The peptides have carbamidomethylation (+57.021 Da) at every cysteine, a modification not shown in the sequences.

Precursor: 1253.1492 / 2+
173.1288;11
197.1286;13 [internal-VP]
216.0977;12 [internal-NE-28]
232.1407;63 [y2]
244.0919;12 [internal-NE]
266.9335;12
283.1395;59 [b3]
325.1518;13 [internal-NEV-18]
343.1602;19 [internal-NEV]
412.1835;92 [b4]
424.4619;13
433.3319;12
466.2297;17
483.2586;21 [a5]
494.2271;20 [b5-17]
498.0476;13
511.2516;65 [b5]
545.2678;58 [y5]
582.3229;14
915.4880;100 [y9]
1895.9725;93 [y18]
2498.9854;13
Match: PANEVVPGDILQLEDGTVIPTDGR
Confidence: 0.90
Lower-ranked matches: nothing close
Chemical formula: C108H177N29O39
Calculated monoisotopic mass: 2504.2758 Da
Share of listed intensity explained: 86%
Bond coverage: 7 of 23
Taxon: Saccharomyces cerevisiae
Observed mass: 2504.284 Da
Termini: one end was not made by the enzyme
Stretches of unproven order: P1-N3, P7-D15, G16-I19, P20-D22, G23-R24

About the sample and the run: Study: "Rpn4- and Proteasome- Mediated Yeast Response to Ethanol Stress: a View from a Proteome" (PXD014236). Sample organism: Saccharomyces cerevisiae. Sample conditions: medium: YPD. Enzyme: trypsin. The mass spectrometer used for acquisition was Q Exactive HF.